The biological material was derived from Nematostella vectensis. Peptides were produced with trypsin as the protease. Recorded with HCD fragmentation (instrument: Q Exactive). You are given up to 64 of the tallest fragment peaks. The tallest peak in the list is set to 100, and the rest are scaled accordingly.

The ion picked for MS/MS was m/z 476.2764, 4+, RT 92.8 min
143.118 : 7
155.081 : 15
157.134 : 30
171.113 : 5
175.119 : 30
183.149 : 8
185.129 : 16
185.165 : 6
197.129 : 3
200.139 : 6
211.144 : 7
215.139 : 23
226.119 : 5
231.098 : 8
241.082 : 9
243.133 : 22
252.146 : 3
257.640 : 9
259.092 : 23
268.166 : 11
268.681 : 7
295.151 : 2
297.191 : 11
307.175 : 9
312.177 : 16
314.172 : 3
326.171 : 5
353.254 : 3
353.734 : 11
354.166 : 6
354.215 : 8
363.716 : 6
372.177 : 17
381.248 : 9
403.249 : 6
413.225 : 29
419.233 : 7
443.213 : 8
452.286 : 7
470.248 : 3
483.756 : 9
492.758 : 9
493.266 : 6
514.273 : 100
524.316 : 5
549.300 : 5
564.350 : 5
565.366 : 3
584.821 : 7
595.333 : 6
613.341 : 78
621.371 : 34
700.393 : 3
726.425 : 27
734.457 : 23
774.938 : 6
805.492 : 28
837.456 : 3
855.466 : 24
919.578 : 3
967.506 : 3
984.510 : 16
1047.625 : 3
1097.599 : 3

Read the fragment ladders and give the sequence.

Precursor m/z 476.2764, charge 4+, neutral mass 1901.076 Da.

y ladder, read from the C-terminal end, beginning with water plus a proton (19.018):
y1 175.119: +156.101 = R
y2 312.177: +137.058 = H
y3 413.225: +101.048 = T
y4 514.273: +101.048 = T
y5 613.341: +99.068 = V
y6 726.425: +113.084 = L/I
y7 855.466: +129.041 = E
y8 984.510: +129.044 = E
y9 1097.599: +113.089 = L/I
From: last y ion; to: whole peptide (MH+); difference: 804.48 = a gap, not read here

b ions: N-terminus first, starting mass one proton (1.007):
b2 155.081: +154.074 = a mass that would fit G + P
b3 226.119: +71.038 = A
b4 354.215: +128.096 = K
b6 564.350: +210.135 = a mass that would fit L/I + P
b7 621.371: +57.021 = G
b8 734.457: +113.086 = L/I
b9 805.492: +71.035 = A
b11 1047.625: +242.133 = a mass that would fit E + L/I, or K + N

Result: (154.074 Da)AK(210.135 Da)GLALEELVTTHR, incomplete where a mass is shown. L is written for L/I.

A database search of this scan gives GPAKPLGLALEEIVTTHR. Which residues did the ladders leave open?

Gap 154.074 -> GP (154.074)
Gap 210.135 -> PL (210.137)
Its calculated mass is 1901.073 Da, and the precursor gives 1901.076.

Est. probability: 99%
Fragment matches:
int LG-CO: 143.118
b(2): 155.081
int LA-CO: 157.134
int LG: 171.113
y(1): 175.119
int PL-CO: 183.149
int LA: 185.129
int AK: 200.139
int PL: 211.144
int LE-CO: 215.139
b(3): 226.119
int EE-CO: 231.098
int EE-H2O: 241.082
int LE: 243.133
y(4)++: 257.640
int EE: 259.092
int PLG: 268.166
y(2)-NH3: 295.151
int PAK: 297.191
y(5)++: 307.175
y(2): 312.177
int ALE: 314.172
int LEE-H2O: 354.166
b(4): 354.215
y(6)++: 363.716
int LEE: 372.177
int PLGL: 381.248
b(9)++: 403.249
y(3): 413.225
y(7)-H2O++: 419.233
int ALEE: 443.213
int PLGLA: 452.286
y(8)-H2O++: 483.756
y(8)++: 492.758
y(4): 514.273
b(11)++: 524.316
y(9)++: 549.300
b(6): 564.350
y(10)++: 584.821
y(5)-H2O: 595.333
y(5): 613.341
b(7): 621.371
y(6): 726.425
b(8): 734.457
y(14)++: 774.938
b(9): 805.492
y(7)-H2O: 837.456
y(7): 855.466
y(8): 984.510
b(11): 1047.625
y(9): 1097.599